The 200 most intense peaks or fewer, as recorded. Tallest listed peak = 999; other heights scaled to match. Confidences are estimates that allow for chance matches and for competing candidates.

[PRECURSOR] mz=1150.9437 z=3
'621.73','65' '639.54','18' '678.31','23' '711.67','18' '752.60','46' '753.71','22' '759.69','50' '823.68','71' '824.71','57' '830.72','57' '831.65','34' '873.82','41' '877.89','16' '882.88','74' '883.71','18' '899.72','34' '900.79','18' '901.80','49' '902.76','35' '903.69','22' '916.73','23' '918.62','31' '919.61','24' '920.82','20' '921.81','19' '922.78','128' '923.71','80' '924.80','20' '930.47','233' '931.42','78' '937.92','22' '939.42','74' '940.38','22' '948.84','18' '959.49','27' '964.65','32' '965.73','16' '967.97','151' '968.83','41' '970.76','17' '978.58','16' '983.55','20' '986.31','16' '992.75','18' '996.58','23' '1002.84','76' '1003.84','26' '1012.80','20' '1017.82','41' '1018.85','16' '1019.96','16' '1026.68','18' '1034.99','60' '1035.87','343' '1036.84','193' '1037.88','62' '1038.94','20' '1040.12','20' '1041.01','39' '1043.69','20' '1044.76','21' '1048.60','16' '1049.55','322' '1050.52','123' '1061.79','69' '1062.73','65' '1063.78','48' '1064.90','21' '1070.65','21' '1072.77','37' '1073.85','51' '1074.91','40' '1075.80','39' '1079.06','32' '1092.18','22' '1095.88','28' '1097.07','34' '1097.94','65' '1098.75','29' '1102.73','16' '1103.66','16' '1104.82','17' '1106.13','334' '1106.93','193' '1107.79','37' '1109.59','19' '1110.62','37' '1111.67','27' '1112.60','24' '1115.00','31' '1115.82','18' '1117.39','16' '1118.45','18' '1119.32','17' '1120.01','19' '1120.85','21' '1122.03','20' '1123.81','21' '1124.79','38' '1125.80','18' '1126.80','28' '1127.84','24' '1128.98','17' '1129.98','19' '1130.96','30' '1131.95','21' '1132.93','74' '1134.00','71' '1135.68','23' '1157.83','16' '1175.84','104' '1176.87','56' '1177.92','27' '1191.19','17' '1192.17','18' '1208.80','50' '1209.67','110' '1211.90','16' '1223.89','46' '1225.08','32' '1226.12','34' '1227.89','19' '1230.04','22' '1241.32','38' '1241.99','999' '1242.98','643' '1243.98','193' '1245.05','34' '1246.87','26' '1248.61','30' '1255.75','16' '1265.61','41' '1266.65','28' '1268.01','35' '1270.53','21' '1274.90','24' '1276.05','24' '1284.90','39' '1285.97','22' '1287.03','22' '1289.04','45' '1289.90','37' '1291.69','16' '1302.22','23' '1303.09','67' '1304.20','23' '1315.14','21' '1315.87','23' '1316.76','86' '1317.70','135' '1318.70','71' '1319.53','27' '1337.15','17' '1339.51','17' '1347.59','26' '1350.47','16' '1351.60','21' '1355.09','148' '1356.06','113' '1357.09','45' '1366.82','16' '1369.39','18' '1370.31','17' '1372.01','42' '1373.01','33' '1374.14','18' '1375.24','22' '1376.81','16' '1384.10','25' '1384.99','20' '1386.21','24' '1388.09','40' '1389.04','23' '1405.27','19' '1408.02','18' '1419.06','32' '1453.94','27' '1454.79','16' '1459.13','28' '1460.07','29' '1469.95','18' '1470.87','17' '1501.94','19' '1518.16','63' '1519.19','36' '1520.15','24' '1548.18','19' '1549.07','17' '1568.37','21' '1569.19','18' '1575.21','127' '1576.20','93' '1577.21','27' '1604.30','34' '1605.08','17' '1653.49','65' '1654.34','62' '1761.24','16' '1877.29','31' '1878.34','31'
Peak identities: y13 (1241.99), y13 isotope (1242.98), b11 (1035.87), b19-H2O(2+) (930.47), b11 isotope (1036.84), b20(2+) (967.97), y14 (1355.09), b14 (1317.70), b10 (922.78), y16 (1575.21), y14 isotope (1356.06), y16 isotope (1576.20), b10 isotope (923.71), y10 (1002.84), b9 (823.68), b14 isotope (1318.70), y15 (1518.16), y8 (830.72), y11 (1073.85), y9 (901.80), b8 (752.60), y11 isotope (1074.91), y15 isotope (1519.19), y9 isotope (902.76), y8 isotope (831.65), b15 (1419.06), b19 isotope (1878.34), b19 (1877.29), b13 (1246.87), y10 isotope (1003.84), b8 isotope (753.71)
Sequences that fit: {"APDLGGQIAVINPATEDTIGYIPAATAADVDLAVK": "90%"}
Modified residues: none; Formula: C153H248N38O52; Calculated monoisotopic mass: 3449.7930 Da; Precursor error: +4.7 ppm; Explained intensity: 41%; Bonds covered: 15 of 34; Source protein: Aldehyde dehydrogenase domain-containing protein (SELMODRAFT_272160, D8T5B3); Order not shown by the fragments: A1-I8, N12-P13, E16-I19, P23-A24, A28-K35

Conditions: Taxonomy: Selaginella moellendorffii. Conditions of this sample: run type: fraction series; material: green tissue; extract: native protein extract, size exclusion chromatography; fraction: SEC fraction 23. Proteins were digested with trypsin. The mass spectrometer used for acquisition was Orbitrap Fusion Lumos. Low-resolution MS/MS; allow 0.5 m/z on fragment masses.